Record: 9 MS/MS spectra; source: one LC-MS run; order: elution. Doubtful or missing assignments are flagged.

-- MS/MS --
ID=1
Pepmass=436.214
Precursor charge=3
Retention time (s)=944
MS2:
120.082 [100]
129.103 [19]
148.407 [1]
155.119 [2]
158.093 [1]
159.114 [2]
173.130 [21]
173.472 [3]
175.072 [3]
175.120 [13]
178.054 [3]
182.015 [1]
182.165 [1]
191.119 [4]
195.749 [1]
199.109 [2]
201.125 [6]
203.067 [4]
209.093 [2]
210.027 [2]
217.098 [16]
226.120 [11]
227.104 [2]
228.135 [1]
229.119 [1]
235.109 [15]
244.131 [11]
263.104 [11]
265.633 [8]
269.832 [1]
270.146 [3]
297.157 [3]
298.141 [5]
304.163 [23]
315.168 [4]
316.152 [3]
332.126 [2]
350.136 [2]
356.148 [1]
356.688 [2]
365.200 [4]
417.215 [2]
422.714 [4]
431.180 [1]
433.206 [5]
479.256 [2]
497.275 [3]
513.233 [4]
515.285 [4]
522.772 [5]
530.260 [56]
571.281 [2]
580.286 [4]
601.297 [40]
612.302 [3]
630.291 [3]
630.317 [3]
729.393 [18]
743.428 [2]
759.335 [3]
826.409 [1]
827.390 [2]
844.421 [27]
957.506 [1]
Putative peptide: FDSIDKAPEER
Assignment confidence: 0.99
Theoretical neutral mass: 1305.6201 Da
Explained intensity: 81%
Fragment annotation: y1 = 175.120; y2 = 304.163; y3 = 433.206; y4 = 530.260; y4^2 = 265.633; y5 = 601.297; y6 = 729.393; y6^2 = 365.200; y7 = 844.421; y7^2 = 422.714; y8 = 957.506; y8^2 = 479.256; y9^2 = 522.772; y10^2 = 580.286; b2 = 263.104; b3 = 350.136; y1-17 = 158.093; y4-17 = 513.233; y6-17^2 = 356.688; y7-18 = 826.409; y7-17 = 827.390; y10-18^2 = 571.281; b3-18 = 332.126; a2 = 235.109; int(SI-28) = 173.130; int(DS-28) = 175.072; int(PE-28) = 199.109; int(SI) = 201.125; int(DS) = 203.067; int(PE-18) = 209.093; int(PE) = 227.104; int(ID) = 229.119; int(DK) = 244.131; int(APE) = 298.141; int(DKA) = 315.168; int(DSI) = 316.152; int(PEE) = 356.148; int(DSID) = 431.180; immonium F = 120.082

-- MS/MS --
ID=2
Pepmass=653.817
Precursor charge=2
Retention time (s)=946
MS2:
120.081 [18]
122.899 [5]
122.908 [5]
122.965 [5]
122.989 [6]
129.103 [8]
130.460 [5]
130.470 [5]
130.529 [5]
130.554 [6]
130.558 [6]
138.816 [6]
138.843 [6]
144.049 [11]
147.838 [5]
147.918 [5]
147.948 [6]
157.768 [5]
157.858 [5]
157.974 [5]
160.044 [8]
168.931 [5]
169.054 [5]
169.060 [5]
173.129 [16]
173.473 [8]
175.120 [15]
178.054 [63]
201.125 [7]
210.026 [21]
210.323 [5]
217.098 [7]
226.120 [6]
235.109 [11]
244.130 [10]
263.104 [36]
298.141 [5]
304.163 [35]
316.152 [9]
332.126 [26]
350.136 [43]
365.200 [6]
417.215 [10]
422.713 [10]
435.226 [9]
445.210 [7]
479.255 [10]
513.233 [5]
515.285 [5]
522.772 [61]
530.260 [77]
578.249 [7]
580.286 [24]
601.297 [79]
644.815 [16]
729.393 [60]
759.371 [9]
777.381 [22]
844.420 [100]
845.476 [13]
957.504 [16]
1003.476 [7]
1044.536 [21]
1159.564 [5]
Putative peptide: FDSIDKAPEER
Assignment confidence: 0.99
Theoretical neutral mass: 1305.6201 Da
Explained intensity: 74%
Fragment annotation: y1 = 175.120; y2 = 304.163; y4 = 530.260; y5 = 601.297; y6 = 729.393; y6^2 = 365.200; y7 = 844.420; y7^2 = 422.713; y8 = 957.504; y8^2 = 479.255; y9 = 1044.536; y9^2 = 522.772; y10 = 1159.564; y10^2 = 580.286; b2 = 263.104; b3 = 350.136; b5 = 578.249; b7 = 777.381; b9 = 1003.476; y4-17 = 513.233; b3-18 = 332.126; b4-18 = 445.210; b7-18 = 759.371; a2 = 235.109; precursor-18^2 = 644.815; int(SI-28) = 173.129; int(SI) = 201.125; int(DK) = 244.130; int(APE) = 298.141; int(DSI) = 316.152; immonium F = 120.081

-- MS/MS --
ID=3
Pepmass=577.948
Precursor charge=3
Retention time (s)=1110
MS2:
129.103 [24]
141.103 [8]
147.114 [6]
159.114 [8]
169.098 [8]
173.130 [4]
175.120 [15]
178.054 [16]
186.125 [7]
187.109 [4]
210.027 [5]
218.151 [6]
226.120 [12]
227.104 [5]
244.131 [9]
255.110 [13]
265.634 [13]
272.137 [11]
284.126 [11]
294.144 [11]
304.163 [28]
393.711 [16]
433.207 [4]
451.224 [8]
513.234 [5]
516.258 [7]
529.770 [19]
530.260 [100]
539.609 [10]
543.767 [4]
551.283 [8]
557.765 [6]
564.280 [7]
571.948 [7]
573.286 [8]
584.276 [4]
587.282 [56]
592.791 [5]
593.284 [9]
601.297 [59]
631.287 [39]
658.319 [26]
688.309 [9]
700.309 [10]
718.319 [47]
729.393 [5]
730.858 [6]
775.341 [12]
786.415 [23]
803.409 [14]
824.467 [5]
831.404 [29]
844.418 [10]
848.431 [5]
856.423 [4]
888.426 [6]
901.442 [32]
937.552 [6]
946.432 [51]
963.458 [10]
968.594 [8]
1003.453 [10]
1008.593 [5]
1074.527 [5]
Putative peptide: no confident match

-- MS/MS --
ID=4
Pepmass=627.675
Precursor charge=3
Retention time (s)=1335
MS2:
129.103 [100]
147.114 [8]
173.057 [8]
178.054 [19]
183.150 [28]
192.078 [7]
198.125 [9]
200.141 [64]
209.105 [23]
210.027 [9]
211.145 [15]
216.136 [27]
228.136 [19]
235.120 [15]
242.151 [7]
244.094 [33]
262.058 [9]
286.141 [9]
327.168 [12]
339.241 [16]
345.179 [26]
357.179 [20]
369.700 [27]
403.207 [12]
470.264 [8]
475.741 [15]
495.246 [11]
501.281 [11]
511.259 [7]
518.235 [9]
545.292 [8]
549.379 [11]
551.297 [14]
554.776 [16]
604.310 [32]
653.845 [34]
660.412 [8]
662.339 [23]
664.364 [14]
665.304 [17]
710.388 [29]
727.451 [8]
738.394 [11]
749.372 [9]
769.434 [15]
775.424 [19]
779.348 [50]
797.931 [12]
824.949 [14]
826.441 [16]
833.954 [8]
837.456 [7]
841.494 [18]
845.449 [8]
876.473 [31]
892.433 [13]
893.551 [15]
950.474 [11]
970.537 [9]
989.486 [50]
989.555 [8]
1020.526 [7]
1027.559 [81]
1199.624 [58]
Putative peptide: not identified

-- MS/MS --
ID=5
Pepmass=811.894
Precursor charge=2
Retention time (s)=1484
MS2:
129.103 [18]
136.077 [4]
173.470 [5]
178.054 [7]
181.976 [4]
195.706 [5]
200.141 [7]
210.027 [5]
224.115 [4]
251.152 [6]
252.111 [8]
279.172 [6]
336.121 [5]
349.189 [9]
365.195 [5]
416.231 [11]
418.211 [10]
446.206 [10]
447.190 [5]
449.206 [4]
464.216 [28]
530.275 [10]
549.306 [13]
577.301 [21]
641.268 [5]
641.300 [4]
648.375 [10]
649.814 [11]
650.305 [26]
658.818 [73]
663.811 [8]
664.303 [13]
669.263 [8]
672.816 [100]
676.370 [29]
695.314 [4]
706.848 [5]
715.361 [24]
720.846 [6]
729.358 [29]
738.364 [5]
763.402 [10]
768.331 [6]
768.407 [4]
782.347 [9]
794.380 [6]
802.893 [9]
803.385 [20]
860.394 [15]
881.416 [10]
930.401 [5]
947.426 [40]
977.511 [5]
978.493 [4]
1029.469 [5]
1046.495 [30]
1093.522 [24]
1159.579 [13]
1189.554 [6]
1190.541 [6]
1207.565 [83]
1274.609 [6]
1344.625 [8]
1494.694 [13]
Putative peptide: KGYDIVSGGTDNHLF
Assignment confidence: 0.99
Theoretical neutral mass: 1621.7736 Da
Explained intensity: 70%
Fragment annotation: y2 = 279.172; y3 = 416.231; y4 = 530.275; y8 = 860.394; y9 = 947.426; y10 = 1046.495; y11 = 1159.579; y12 = 1274.609; y14 = 1494.694; b3 = 349.189; b4 = 464.216; b5 = 577.301; b6 = 676.370; b7 = 763.402; b10 = 978.493; b11 = 1093.522; b12 = 1207.565; b13 = 1344.625; b13^2 = 672.816; b14^2 = 729.358; y9-17 = 930.401; y10-17 = 1029.469; b4-18 = 446.206; b4-17 = 447.190; b12-18 = 1189.554; b12-17 = 1190.541; b13-18^2 = 663.811; b13-17^2 = 664.303; b14-17^2 = 720.846; a5 = 549.306; a6 = 648.375; precursor-18^2 = 802.893; precursor-17^2 = 803.385; int(NH-28) = 224.115; int(HL) = 251.152; int(NH) = 252.111; int(GYD) = 336.121; int(NHL) = 365.195; int(GYDI) = 449.206; immonium Y = 136.077

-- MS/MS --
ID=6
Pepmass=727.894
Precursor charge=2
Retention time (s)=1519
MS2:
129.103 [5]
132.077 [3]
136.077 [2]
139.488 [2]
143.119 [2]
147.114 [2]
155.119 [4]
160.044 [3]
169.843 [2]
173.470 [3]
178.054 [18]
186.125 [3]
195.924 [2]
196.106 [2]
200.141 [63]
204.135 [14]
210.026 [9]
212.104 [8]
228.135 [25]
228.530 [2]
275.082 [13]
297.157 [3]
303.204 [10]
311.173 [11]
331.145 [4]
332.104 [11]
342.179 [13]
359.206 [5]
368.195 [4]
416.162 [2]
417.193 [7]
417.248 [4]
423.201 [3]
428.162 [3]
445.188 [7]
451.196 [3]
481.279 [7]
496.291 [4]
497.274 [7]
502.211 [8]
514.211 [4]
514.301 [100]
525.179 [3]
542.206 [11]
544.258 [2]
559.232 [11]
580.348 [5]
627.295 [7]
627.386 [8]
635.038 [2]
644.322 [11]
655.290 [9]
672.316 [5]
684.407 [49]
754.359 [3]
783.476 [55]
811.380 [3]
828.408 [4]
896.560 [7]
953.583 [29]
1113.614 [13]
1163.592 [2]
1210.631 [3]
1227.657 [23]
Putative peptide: [+57.0215]-GLNC[+57.0215]GIVGLPNVGK
Assignment confidence: 0.50
Fragment annotation: y1 = 147.114; y2 = 204.135; y3 = 303.204; y4 = 417.248; y5 = 514.301; y6 = 627.386; y7 = 684.407; y8 = 783.476; y9 = 896.560; y10 = 953.583; y11 = 1113.614; y12 = 1227.657; b2 = 228.135; b3 = 342.179; b4 = 502.211; b5 = 559.232; b6 = 672.316; b8 = 828.408; y1-18 = 129.103; y2-18 = 186.125; y5-17 = 497.274; y12-17 = 1210.631; b5-17 = 542.206; b6-17 = 655.290; b7-17 = 754.359; b8-17 = 811.380; a2 = 200.141; a6 = 644.322; int(PN) = 212.104; int(NC[+57.0215]) = 275.082; int(PNV) = 311.173; int(C[+57.0215]GI) = 331.145; int(NC[+57.0215]G) = 332.104; int(PNVG) = 368.195; int(LNC[+57.0215]G) = 445.188

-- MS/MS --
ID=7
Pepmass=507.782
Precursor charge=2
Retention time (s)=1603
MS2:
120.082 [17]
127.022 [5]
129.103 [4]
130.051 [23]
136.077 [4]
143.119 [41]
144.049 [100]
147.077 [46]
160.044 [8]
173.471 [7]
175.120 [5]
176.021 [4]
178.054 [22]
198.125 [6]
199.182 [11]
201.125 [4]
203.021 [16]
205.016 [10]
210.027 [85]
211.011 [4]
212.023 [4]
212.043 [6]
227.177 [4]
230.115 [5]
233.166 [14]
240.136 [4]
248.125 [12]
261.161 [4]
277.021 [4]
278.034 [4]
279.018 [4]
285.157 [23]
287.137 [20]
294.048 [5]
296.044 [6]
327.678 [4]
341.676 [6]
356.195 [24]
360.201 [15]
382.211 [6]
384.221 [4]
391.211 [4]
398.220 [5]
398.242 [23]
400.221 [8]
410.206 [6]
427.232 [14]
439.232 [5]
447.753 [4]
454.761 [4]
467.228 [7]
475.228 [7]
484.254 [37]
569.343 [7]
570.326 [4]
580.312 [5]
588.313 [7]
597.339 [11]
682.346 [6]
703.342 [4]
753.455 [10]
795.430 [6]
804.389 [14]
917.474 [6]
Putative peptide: [+57.0215]-INAAGLLGTQ
Assignment confidence: 0.75
Fragment annotation: y1 = 147.077; y2 = 248.125; b2 = 285.157; b3 = 356.195; b4 = 427.232; b5 = 484.254; b6 = 597.339; y1-17 = 130.051; y2-18 = 230.115; y3-18 = 287.137; y4-18 = 400.221; y6-18 = 570.326; b4-17 = 410.206; b5-17 = 467.228; b6-17 = 580.312; a1 = 143.119; a6 = 569.343

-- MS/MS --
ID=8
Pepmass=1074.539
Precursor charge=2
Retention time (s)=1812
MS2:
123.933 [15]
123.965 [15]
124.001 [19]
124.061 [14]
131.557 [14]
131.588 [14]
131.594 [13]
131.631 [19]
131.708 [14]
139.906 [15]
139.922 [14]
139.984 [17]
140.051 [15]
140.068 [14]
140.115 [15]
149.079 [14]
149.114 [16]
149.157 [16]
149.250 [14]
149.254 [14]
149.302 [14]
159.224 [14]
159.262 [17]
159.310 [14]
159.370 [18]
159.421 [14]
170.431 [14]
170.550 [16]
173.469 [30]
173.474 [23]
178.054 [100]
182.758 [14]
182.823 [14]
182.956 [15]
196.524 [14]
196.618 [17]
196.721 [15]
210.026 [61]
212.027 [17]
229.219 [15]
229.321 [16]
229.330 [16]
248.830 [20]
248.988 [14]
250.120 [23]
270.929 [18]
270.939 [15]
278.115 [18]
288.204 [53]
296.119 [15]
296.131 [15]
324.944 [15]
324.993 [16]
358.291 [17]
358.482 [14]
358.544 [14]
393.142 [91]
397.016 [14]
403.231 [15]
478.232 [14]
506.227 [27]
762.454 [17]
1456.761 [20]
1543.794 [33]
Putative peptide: [+57.0215]-GYDIVSGGTDNHLFLVDLR
Assignment confidence: 0.35
Fragment annotation: y2 = 288.204; y3 = 403.231; y6 = 762.454; y13 = 1456.761; y14 = 1543.794; b2 = 278.115; b3 = 393.142; b4 = 506.227; a2 = 250.120; a4 = 478.232

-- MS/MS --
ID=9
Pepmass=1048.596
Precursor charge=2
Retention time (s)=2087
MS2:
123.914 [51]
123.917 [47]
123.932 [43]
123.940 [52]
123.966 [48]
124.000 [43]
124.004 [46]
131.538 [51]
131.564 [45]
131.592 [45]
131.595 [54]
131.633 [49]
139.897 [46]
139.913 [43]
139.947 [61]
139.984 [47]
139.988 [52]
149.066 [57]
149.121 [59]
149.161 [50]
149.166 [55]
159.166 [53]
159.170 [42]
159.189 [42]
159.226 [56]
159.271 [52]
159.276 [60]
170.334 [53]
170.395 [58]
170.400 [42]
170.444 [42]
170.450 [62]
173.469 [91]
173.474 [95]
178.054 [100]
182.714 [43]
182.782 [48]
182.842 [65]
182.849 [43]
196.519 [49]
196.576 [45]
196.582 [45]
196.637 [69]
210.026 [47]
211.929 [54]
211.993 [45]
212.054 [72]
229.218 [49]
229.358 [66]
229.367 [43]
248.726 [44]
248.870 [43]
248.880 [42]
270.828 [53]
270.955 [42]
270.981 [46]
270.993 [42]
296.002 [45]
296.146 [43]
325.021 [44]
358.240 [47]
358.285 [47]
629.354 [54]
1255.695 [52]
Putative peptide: IVTDSLIVGLLKPSLEEGVN
Assignment confidence: 0.60
Fragment annotation: y12 = 1255.695; b6 = 629.354

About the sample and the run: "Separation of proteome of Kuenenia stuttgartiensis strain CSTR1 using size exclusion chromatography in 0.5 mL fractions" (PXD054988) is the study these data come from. Sample origin: Candidatus Kuenenia stuttgartensis. Conditions of this sample: run type: fraction series; strain: CSTR1; material: cell extract; extract: size exclusion fraction F18 (0.5 mL); fraction: F18. The proteins were cleaved with trypsin. The spectra come from Orbitrap Fusion, and fragmentation was by HCD.